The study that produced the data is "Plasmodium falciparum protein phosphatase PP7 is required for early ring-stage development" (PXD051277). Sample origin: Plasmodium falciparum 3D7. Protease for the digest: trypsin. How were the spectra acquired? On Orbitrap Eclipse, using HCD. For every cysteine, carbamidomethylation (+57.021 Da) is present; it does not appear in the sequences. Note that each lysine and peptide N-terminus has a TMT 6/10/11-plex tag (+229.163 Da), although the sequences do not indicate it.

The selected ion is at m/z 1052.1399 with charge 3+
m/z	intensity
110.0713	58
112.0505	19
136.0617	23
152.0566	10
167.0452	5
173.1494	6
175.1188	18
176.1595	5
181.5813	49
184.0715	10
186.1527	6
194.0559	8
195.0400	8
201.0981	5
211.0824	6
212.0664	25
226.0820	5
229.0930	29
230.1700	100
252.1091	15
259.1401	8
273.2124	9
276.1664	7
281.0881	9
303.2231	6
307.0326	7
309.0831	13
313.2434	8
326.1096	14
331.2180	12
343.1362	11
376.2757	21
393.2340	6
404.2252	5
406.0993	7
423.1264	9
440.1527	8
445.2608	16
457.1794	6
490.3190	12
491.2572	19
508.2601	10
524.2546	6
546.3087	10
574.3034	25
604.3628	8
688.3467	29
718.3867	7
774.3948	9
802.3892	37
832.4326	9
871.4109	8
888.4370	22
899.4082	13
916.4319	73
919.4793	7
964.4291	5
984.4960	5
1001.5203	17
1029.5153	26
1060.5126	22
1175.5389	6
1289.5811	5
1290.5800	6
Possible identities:
- TNENNNIHNNNNNENDNNNNISQTR | secure
Bond coverage: 16 of 24; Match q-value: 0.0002; From protein: HECT-type E3 ubiquitin transferase (PF3D7_0826100, Q8IB94); Position in protein: 6017-6041; Organism: Plasmodium falciparum
Ion assignments:
| m/z | ion |
|---|---|
| 110.0713 | H immonium |
| 175.1188 | y1 |
| 201.0981 | internal-NN-CO |
| 229.0930 | internal-NN |
| 230.1700 | intact tag |
| 252.1091 | internal-HN |
| 259.1401 | y2-NH3 |
| 276.1664 | y2 |
| 303.2231 | a1 |
| 331.2180 | b1 |
| 343.1362 | internal-NNN |
| 404.2252 | y3 |
| 445.2608 | b2 |
| 457.1794 | internal-NNNN |
| 491.2572 | y4 |
| 546.3087 | a3 |
| 574.3034 | b3 |
| 688.3467 | b4 |
| 718.3867 | y6 |
| 774.3948 | a5 |
| 802.3892 | b5 |
| 832.4326 | y7 |
| 888.4370 | a6 |
| 899.4082 | b6-NH3 |
| 916.4319 | b6 |
| 1001.5203 | a7 |
| 1029.5153 | b7 |
| 1060.5126 | y9 |
| 1175.5389 | y10 |
| 1289.5811 | y11 |
| 1290.5800 | y11 13C |